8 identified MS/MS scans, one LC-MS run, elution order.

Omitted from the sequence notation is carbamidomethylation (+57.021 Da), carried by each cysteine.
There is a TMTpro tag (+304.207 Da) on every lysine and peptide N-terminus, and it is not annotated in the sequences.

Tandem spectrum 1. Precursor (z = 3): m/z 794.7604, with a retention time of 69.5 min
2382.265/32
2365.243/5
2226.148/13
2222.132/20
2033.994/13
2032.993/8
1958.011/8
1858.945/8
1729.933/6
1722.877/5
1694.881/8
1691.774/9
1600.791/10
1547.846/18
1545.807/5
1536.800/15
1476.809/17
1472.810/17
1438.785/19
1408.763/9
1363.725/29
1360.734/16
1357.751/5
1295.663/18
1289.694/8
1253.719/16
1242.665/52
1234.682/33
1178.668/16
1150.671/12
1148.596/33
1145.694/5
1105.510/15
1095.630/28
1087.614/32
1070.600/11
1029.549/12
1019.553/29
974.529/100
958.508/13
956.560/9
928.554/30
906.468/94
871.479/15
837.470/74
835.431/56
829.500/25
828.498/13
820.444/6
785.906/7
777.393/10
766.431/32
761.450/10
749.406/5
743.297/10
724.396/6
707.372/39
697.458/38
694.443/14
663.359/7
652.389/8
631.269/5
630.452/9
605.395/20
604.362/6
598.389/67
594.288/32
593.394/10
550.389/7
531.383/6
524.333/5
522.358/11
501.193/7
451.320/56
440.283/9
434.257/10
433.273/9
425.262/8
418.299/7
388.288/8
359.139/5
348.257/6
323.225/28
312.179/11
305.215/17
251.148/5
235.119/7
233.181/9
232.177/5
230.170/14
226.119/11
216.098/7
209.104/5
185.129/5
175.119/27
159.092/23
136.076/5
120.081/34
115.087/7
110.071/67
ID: ECLQALEFLHANQVIHR [99%]
Precursor error: -0.2 ppm
Fragment ions: 110.071: imm. H | 120.081: imm. F | 175.119: y_1 | 185.129: internal AL | 209.104: internal HA | 305.215: intact tag | 312.179: y_2 | 425.262: y_3 | 434.257: b_1 | 524.333: y_4 | 594.288: b_2 | 652.389: y_5 | 707.372: b_3 | 749.406: y_6-NH3 | 766.431: y_6 | 820.444: y_7-NH3 | 835.431: b_4 | 837.470: y_7 | 906.468: b_5 | 974.529: y_8 | 1019.553: b_6 | 1087.614: y_9 | 1148.596: b_7 | 1234.682: y_10 | 1295.663: b_8 | 1363.725: y_11 | 1476.809: y_12 | 1545.807: b_10 | 1547.846: y_13 | 1858.945: b_13 | 1958.011: b_14 | 2382.265: parent

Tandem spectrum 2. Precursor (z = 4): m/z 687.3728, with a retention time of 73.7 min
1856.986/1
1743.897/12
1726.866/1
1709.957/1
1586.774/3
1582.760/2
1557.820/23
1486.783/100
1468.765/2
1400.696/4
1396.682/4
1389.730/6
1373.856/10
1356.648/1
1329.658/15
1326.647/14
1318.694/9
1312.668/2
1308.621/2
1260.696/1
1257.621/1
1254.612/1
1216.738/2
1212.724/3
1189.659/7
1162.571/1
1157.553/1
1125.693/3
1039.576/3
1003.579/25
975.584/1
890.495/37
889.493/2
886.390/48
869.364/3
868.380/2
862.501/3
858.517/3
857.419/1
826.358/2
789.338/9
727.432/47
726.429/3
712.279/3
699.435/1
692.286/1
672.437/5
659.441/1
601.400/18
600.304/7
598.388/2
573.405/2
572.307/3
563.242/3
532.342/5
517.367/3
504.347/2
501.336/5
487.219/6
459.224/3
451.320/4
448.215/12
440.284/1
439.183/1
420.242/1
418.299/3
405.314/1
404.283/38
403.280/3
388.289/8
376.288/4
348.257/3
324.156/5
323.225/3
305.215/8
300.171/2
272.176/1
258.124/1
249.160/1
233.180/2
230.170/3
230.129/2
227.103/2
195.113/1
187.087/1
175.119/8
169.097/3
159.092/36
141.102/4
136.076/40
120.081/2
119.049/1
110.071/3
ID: VPPEYLWAPAKPPEDASDR [99%]
Precursor error: -0.1 ppm
Fragment ions: 136.076: imm. Y | 141.102: internal AP-CO | 159.092: imm. W | 169.097: internal AP | 175.119: y_1 | 195.113: internal PP | 227.103: internal PE | 230.129: internal WA-CO | 258.124: internal WA | 272.176: internal LW-CO | 300.171: internal LW | 305.215: intact tag | 324.156: internal PPE | 376.288: a_1 | 404.283: b_1 | 439.183: internal PPED | 448.215: y_4 | 487.219: internal PPEY | 501.336: b_2 | 504.347: internal AK | 563.242: y_5 | 598.388: b_3 | 600.304: internal PPEYL | 601.400: internal PAK | 672.437: internal APAK | 692.286: y_6 | 699.435: a_4 | 727.432: b_4 | 789.338: y_7 | 862.501: a_5 | 868.380: y_8-H2O | 869.364: y_8-NH3 | 886.390: y_8 | 890.495: b_5 | 975.584: a_6 | 1003.579: b_6 | 1189.659: b_7 | 1260.696: b_8 | 1318.694: y_9 | 1389.730: y_10 | 1468.765: y_11-H2O | 1486.783: y_11 | 1557.820: y_12 | 1726.866: y_13-NH3 | 1743.897: y_13 | 1856.986: y_14

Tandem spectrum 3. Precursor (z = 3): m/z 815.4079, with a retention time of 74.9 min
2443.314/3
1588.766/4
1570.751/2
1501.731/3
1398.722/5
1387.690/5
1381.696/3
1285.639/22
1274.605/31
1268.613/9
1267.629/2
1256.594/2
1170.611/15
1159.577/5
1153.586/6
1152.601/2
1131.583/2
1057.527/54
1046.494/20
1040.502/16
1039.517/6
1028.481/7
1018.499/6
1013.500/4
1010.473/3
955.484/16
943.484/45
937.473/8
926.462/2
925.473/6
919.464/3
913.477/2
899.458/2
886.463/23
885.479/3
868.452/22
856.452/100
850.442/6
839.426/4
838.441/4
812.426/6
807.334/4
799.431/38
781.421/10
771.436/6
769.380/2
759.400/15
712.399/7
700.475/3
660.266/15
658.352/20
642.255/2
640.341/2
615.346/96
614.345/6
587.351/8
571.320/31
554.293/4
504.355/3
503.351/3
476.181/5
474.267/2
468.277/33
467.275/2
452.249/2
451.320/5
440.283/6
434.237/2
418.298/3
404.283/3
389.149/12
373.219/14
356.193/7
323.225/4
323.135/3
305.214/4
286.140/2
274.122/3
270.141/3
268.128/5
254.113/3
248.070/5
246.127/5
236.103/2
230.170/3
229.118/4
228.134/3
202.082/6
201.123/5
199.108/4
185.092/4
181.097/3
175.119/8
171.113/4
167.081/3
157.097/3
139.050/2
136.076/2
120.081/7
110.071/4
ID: YFPSSCLDLNSPTSPTPTR [99%]
Precursor error: +0.2 ppm
Fragment ions: 120.081: imm. F | 136.076: imm. Y | 157.097: internal PS-CO | 167.081: internal PS-H2O | 171.113: internal PT-CO | 175.119: y_1 | 181.097: internal PT-H2O | 185.092: internal PS | 199.108: internal PT | 201.123: internal LD-CO | 202.082: internal NS | 228.134: internal LN | 229.118: internal LD | 246.127: internal CL-CO | 248.070: internal SC | 268.128: internal SPT-H2O | 274.122: internal CL | 286.140: internal SPT | 305.214: intact tag | 356.193: y_3-NH3 | 373.219: y_3 | 389.149: internal CLD | 440.283: a_1 | 468.277: b_1 | 474.267: y_4 | 476.181: internal SCLD | 554.293: y_5-NH3 | 571.320: y_5 | 587.351: a_2 | 615.346: b_2 | 640.341: y_6-H2O | 658.352: y_6 | 660.266: internal PSSCLD | 712.399: b_3 | 759.400: y_7 | 771.436: a_4 | 781.421: b_4-H2O | 799.431: b_4 | 838.441: y_8-H2O | 839.426: y_8-NH3 | 856.452: y_8 | 868.452: b_5-H2O | 886.463: b_5 | 925.473: y_9-H2O | 926.462: y_9-NH3 | 943.484: y_9 | 1018.499: a_6 | 1028.481: b_6-H2O | 1039.517: y_10-H2O | 1040.502: y_10-NH3 | 1046.494: b_6 | 1057.527: y_10 | 1131.583: a_7 | 1152.601: y_11-H2O | 1153.586: y_11-NH3 | 1159.577: b_7 | 1170.611: y_11 | 1256.594: b_8-H2O | 1267.629: y_12-H2O | 1268.613: y_12-NH3 | 1274.605: b_8 | 1285.639: y_12 | 1381.696: y_13-NH3 | 1387.690: b_9 | 1398.722: y_13 | 1501.731: b_10 | 1570.751: b_11-H2O | 1588.766: b_11

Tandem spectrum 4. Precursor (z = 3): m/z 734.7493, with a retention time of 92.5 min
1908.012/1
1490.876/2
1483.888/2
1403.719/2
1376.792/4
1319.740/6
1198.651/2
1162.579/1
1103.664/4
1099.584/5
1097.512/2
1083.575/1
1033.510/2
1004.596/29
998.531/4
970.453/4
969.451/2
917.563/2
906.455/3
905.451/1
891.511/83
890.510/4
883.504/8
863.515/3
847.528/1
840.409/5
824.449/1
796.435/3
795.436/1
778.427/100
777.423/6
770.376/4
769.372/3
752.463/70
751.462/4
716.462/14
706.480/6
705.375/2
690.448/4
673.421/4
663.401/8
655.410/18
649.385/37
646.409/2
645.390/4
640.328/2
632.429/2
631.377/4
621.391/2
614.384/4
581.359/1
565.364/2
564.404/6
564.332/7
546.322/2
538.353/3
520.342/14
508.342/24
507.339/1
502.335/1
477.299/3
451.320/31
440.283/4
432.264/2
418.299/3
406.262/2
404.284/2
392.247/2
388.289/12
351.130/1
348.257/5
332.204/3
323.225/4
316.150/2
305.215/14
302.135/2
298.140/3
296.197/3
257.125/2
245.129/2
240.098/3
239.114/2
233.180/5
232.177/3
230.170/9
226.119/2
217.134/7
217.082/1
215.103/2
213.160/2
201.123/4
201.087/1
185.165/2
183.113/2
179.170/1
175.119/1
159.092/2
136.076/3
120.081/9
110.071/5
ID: TASVDIIVTDMPFGK [99%]
Precursor error: -0.1 ppm
Fragment ions: 120.081: imm. F | 183.113: internal VT-H2O | 185.165: internal IV-CO | 201.123: internal VT | 213.160: internal IV | 215.103: internal VD | 217.082: internal TD | 217.134: internal PF-CO | 245.129: internal PF | 298.140: internal VTD-H2O | 302.135: internal SVD | 305.215: intact tag | 316.150: internal VTD | 406.262: b_1 | 451.320: y_1 | 477.299: b_2 | 508.342: y_2 | 546.322: b_3-H2O | 564.332: b_3 | 645.390: b_4-H2O | 655.410: y_3 | 663.401: b_4 | 752.463: y_4 | 778.427: b_5 | 863.515: a_6 | 883.504: y_5 | 891.511: b_6 | 998.531: y_6 | 1004.596: b_7 | 1099.584: y_7 | 1103.664: b_8 | 1198.651: y_8 | 1319.740: b_10

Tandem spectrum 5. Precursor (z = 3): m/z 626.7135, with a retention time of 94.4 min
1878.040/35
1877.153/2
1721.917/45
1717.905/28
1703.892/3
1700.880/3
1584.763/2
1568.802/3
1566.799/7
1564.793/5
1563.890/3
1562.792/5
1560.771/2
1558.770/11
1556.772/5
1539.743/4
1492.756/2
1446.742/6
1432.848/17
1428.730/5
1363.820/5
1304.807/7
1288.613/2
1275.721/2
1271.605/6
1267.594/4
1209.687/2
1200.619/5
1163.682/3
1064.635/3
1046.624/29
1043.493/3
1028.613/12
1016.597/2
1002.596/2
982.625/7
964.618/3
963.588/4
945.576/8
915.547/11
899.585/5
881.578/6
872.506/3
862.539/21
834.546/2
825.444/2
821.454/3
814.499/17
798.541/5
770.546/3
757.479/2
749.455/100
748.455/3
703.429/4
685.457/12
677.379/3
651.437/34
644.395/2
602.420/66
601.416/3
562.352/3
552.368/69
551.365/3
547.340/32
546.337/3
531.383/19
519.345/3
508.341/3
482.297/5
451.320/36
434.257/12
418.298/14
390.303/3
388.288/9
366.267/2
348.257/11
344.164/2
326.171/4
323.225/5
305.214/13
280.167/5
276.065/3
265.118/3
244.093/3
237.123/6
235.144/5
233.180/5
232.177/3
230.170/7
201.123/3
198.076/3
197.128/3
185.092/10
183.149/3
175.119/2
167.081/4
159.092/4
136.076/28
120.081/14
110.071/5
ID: LLAM[+15.9949]LTTYVTK [99%]
Precursor error: -0.3 ppm
Fragment ions: 136.076: imm. Y | 201.123: internal VT | 237.123: internal TY-CO | 265.118: internal TY | 305.214: intact tag | 390.303: a_1 | 418.298: b_1 | 451.320: y_1 | 531.383: b_2 | 552.368: y_2 | 602.420: b_3 | 651.437: y_3 | 685.457: b_4-CH4SO | 749.455: b_4 | 798.541: b_5-CH4SO | 814.499: y_4 | 834.546: a_5 | 862.539: b_5 | 899.585: b_6-CH4SO | 915.547: y_5 | 945.576: b_6-H2O | 963.588: b_6 | 1016.597: y_6 | 1046.624: b_7-H2O | 1064.635: b_7 | 1209.687: b_8-H2O | 1363.820: b_10-CH4SO

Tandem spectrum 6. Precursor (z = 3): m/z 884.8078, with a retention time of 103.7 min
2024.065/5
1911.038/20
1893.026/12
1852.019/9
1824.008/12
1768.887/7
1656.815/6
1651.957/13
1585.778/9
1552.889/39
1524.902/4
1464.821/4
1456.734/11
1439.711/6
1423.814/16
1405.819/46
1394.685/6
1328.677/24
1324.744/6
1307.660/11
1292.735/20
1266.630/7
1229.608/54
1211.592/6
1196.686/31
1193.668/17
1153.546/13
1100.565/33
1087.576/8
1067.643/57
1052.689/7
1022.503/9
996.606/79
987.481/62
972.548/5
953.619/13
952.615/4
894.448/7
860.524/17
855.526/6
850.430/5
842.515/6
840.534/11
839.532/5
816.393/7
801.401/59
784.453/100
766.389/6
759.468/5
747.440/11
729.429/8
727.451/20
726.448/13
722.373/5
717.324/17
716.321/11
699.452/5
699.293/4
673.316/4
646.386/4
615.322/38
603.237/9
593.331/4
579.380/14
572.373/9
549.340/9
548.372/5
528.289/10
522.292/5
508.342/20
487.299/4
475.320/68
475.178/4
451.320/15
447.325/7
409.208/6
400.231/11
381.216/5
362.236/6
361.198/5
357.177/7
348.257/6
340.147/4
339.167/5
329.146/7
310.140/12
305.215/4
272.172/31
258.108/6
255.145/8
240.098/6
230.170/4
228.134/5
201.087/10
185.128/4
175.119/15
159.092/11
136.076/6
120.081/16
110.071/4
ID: GLPPDVLAEQVELWWSQQPR [99%]
Precursor error: -0.6 ppm
Fragment ions: 159.092: imm. W | 175.119: y_1 | 185.128: internal LA | 201.087: internal AE | 228.134: internal QV | 240.098: internal EQ-H2O | 255.145: y_2-NH3 | 258.108: internal EQ | 272.172: y_2 | 305.215: intact tag | 310.140: internal PPD | 329.146: internal AEQ | 339.167: internal EQV-H2O | 357.177: internal EQV | 362.236: b_1 | 400.231: y_3 | 409.208: internal PPDV | 447.325: a_2 | 475.320: b_2 | 522.292: internal PPDVL | 528.289: y_4 | 572.373: b_3 | 593.331: internal PPDVLA | 615.322: y_5 | 784.453: b_5 | 801.401: y_6 | 987.481: y_7 | 996.606: b_7 | 1067.643: b_8 | 1100.565: y_8 | 1196.686: b_9 | 1211.592: y_9-H2O | 1229.608: y_9 | 1324.744: b_10 | 1328.677: y_10 | 1423.814: b_11 | 1439.711: y_11-NH3 | 1456.734: y_11 | 1585.778: y_12 | 1656.815: y_13 | 1852.019: b_14

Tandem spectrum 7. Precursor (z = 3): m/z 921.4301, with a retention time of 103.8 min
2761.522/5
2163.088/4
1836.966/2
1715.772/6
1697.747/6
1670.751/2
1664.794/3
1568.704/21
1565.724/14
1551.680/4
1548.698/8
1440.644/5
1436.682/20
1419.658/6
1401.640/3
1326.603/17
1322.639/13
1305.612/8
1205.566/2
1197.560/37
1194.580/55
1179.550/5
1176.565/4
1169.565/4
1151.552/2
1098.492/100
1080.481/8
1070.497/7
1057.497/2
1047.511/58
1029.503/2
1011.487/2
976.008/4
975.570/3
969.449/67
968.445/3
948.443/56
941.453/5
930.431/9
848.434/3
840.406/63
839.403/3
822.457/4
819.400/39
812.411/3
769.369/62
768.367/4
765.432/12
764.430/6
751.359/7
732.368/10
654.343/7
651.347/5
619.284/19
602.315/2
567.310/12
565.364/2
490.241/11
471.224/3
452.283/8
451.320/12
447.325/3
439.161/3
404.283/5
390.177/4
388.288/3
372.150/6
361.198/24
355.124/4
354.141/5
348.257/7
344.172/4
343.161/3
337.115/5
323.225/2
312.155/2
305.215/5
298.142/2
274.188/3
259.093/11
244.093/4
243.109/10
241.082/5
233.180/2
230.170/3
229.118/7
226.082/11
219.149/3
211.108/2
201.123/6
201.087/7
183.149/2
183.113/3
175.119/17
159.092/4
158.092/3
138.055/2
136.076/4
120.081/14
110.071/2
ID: FDSDAEEVENQFVESIEEWR [99%]
Precursor error: +0.2 ppm
Fragment ions: 120.081: imm. F | 158.092: y_1-NH3 | 159.092: imm. W | 175.119: y_1 | 183.113: internal SI-H2O | 201.087: internal AE | 201.123: internal SI | 211.108: internal EV-H2O | 226.082: internal EN-H2O | 229.118: internal EV | 241.082: internal EE-H2O | 243.109: internal NQ | 244.093: internal EN | 259.093: internal EE | 305.215: intact tag | 343.161: internal VEN | 344.172: y_2-NH3 | 354.141: internal ENQ-H2O | 361.198: y_2 | 372.150: internal ENQ | 390.177: internal NQF | 452.283: b_1 | 471.224: internal VENQ | 490.241: y_3 | 567.310: b_2 | 619.284: y_4 | 654.343: b_3 | 732.368: y_5 | 751.359: b_4-H2O | 769.369: b_4 | 812.411: a_5 | 819.400: y_6 | 840.406: b_5 | 930.431: y_7-H2O | 941.453: a_6 | 948.443: y_7 | 969.449: b_6 | 1029.503: y_8-H2O | 1047.511: y_8 | 1070.497: a_7 | 1080.481: b_7-H2O | 1098.492: b_7 | 1169.565: a_8 | 1176.565: y_9-H2O | 1179.550: b_8-H2O | 1194.580: y_9 | 1197.560: b_8 | 1305.612: y_10-NH3 | 1322.639: y_10 | 1326.603: b_9 | 1419.658: y_11-NH3 | 1436.682: y_11 | 1440.644: b_10 | 1548.698: y_12-NH3 | 1551.680: b_11-NH3 | 1565.724: y_12 | 1568.704: b_11 | 1664.794: y_13 | 1715.772: b_12

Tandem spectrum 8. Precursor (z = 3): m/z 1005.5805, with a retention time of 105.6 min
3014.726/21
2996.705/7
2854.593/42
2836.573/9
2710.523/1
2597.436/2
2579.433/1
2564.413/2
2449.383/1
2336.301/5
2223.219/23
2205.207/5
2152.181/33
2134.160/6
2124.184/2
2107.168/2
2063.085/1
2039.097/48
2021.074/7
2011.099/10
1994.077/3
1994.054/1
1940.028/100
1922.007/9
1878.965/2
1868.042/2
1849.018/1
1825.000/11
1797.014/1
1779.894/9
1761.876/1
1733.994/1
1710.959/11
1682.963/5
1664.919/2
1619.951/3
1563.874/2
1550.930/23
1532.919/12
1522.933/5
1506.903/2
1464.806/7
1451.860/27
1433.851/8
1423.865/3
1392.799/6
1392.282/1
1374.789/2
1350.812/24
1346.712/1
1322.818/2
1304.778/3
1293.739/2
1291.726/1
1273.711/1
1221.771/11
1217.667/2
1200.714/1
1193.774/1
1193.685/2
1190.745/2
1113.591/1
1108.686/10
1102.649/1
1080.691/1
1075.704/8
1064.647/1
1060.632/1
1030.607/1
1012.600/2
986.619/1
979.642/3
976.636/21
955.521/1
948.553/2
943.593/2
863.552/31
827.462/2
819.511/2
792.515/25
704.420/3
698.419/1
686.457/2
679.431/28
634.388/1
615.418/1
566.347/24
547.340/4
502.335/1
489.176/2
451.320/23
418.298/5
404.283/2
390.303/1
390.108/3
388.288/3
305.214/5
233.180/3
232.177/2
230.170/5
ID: IEKELETVCNDVLALLDK [99%]
Precursor error: +0.2 ppm
Fragment ions: 305.214: intact tag | 390.108: internal CND | 390.303: a_1 | 418.298: b_1 | 451.320: y_1 | 489.176: internal VCND | 547.340: b_2 | 566.347: y_2 | 679.431: y_3 | 792.515: y_4 | 863.552: y_5 | 976.636: y_6 | 979.642: b_3 | 1075.704: y_7 | 1080.691: a_4 | 1108.686: b_4 | 1193.774: a_5 | 1221.771: b_5 | 1273.711: b_17-H2O^2 | 1304.778: y_9 | 1322.818: a_6 | 1350.812: b_6 | 1423.865: a_7 | 1433.851: b_7-H2O | 1451.860: b_7 | 1464.806: y_10 | 1522.933: a_8 | 1532.919: b_8-H2O | 1550.930: b_8 | 1563.874: y_11 | 1664.919: y_12 | 1682.963: a_9 | 1710.959: b_9 | 1797.014: a_10 | 1825.000: b_10 | 1922.007: b_11-H2O | 1940.028: b_11 | 2011.099: a_12 | 2021.074: b_12-H2O | 2039.097: b_12 | 2124.184: a_13 | 2134.160: b_13-H2O | 2152.181: b_13 | 2205.207: b_14-H2O | 2223.219: b_14 | 2336.301: b_15 | 2449.383: b_16 | 2564.413: b_17 | 2579.433: y_17-H2O | 2597.436: y_17 | 3014.726: parent

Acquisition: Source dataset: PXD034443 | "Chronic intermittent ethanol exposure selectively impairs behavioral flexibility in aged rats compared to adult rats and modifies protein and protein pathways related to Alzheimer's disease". The sample is from Rattus norvegicus. Sample conditions: material: hippocampus; time: aged (70 weeks old at start); tmt mix: ethanol gavage and water gavage rats; fraction: 6. Proteins were proteolysed with trypsin. Mass spectrometer used: Q Exactive HF.